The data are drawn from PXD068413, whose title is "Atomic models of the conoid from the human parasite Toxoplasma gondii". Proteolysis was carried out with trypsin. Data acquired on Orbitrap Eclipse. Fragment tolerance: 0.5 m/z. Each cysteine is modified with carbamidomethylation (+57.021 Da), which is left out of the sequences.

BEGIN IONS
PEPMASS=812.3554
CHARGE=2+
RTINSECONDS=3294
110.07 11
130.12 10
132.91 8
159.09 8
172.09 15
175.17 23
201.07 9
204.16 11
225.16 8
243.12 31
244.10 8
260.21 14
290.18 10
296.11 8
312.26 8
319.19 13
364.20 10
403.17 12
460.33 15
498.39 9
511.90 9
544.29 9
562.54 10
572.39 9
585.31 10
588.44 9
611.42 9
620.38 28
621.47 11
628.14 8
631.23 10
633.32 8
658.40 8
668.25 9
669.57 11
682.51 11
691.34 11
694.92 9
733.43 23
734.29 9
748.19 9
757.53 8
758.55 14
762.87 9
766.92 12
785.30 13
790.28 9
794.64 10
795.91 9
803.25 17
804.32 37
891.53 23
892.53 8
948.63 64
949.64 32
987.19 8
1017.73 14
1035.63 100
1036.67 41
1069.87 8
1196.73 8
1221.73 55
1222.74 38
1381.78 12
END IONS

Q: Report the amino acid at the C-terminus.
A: R = arginine.

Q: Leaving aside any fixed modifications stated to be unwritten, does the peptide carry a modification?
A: Modifications to report: none.

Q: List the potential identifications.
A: GNACWSGSALCGIDR 99%

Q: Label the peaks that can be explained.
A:
y10 1035.63
y9 948.63
y11 1221.73
y10 iso1 1036.67
y11 iso1 1222.74
y7 804.32
y9 iso1 949.64
b3 243.12
y5 620.38
y8 or b9 891.53
y6 or b7 733.43
y1 175.17
b2 172.09
y4 460.33
y12 1381.78
b4 or y3 403.17
y5 iso1 621.47
y12 2+ 691.34
y2 290.18
b5-NH3 572.39
y11 2+ 611.42
Imm-W 159.09
b6-H2O 658.40
b3-H2O 225.16

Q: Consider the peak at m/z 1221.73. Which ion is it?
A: mz=1221.73; ion=y11; description=the last 11 residues (WSGSALCGIDR), charge 1+

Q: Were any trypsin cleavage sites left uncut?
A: Missed cleavages: none.